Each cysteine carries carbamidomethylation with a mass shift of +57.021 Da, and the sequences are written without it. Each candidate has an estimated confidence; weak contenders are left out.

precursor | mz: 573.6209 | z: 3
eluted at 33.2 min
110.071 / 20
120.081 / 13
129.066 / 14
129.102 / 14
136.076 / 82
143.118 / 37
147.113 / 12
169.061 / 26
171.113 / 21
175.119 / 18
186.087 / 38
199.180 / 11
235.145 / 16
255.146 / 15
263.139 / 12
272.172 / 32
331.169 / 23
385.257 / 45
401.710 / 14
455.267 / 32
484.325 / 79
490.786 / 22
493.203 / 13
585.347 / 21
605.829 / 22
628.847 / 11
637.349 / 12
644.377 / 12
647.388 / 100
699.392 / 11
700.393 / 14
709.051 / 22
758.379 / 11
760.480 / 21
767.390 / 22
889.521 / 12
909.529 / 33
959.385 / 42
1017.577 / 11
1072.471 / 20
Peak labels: immonium H at 110.071; immonium Y at 136.076; b2-NH3 at 169.061; y1 at 175.119; b2 at 186.087; int(YV-CO) at 235.145; y2-NH3 at 255.146; int(YV) at 263.139; y2 at 272.172; y3 at 385.257; y4 at 484.325; y5 at 647.388; y12-H2O^2 at 758.379; y6 at 760.480; y12^2 at 767.390; y7 at 889.521; b8 at 959.385; y8 at 1017.577; b9 at 1072.471
Ranked matches:
#1 GQYDHTQELYVLPR (prob. 99%)
PTMs: none
Chemical formula: C77H115N21O24
Calculated mass: 1717.8424 Da
Error: -0.9 ppm
Matched intensity: 62%
Cleavages seen: 9 of 13
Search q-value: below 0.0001

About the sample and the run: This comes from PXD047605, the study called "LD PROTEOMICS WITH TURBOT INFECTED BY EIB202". The sample was taken from Scophthalmus maximus. Sample conditions: material: liver lipid droplets; time: 48 hours post-injection; treatment: PBS injection (control). Proteins were proteolysed with trypsin. Acquisition details: instrument Q Exactive HF, fragmentation HCD.